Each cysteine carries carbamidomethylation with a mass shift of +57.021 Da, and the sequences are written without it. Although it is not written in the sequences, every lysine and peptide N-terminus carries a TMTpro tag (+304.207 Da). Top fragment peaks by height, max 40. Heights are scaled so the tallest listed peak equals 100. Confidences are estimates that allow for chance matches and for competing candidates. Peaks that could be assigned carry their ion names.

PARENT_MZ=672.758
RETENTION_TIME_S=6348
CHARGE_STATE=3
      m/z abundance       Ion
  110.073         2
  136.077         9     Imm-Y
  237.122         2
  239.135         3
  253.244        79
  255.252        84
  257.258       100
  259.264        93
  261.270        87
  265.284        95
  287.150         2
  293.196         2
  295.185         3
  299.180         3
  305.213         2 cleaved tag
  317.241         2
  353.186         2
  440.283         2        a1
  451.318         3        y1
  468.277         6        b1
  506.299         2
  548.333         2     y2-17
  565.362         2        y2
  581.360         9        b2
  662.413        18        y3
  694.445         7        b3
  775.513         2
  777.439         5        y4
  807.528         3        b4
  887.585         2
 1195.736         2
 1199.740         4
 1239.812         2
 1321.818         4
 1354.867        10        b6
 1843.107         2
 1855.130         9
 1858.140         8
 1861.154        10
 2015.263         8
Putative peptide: YLILKDPNK (90%)
Modifications: only the fixed ones; Molecular formula: C76[13C]21H161N15[15N]6O23; Calculated mass: 2015.2601 Da; Backbone bonds with an ion: 8 of 8; Order not fixed by the main ion series: none

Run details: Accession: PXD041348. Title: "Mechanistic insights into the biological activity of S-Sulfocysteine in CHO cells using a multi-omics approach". Sample from Cricetulus griseus. Conditions of this sample: run type: fraction series; strain: CHO-K1 GS; material: cells; extract: tryptic peptides, high pH reversed-phase fraction; fraction: fraction 4. Cleavage enzyme: trypsin. The peptides were measured on timsTOF Pro.